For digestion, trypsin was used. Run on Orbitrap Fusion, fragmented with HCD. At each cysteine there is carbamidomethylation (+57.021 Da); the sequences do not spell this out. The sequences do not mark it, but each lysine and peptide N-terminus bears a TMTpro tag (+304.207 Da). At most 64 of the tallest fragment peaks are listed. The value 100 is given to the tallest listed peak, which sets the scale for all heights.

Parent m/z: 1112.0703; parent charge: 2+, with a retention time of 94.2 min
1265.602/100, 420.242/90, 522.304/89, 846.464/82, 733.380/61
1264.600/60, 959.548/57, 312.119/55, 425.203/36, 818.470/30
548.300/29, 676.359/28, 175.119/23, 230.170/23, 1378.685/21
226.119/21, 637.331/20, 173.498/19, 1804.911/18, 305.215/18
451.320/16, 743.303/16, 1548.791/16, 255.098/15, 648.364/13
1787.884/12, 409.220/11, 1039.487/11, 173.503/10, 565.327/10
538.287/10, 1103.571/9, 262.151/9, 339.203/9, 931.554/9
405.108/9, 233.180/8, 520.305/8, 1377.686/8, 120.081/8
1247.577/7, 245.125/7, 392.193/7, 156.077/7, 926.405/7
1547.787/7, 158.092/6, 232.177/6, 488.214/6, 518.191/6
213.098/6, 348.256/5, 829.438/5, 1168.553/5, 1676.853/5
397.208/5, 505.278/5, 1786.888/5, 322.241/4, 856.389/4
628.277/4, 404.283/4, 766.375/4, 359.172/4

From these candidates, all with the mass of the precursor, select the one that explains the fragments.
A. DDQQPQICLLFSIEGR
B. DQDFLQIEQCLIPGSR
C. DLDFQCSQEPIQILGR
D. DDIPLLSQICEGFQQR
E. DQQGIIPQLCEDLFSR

E

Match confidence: high, 99%
Marked peaks:
- 175.119: y1
- 262.151: y2
- 409.220: y3
- 522.304: y4
- 637.331: y5
- 766.375: y6
- 926.405: y7
- 1039.487: y8
- 1264.600: y10
- 1377.686: y11
- 1547.787: y13
- 420.242: b1
- 548.300: b2
- 676.359: b3
- 733.380: b4
- 846.464: b5
- 959.548: b6
- 158.092: y1-NH3
- 245.125: y2-NH3
- 392.193: y3-NH3
- 505.278: y4-NH3
- 1247.577: y10-NH3
- 1786.888: y15-NH3
- 829.438: b5-NH3
- 520.305: a2
- 648.364: a3
- 818.470: a5
- 931.554: a6
- 1103.571: p-NH3++
- 226.119: int(PQ)
- 339.203: int(IPQ)
- 405.108: int(CED)
- 518.191: int(LCED)
- 628.277: int(PQLCE)
- 743.303: int(PQLCED)
- 120.081: immonium F
- 305.215: cleaved tag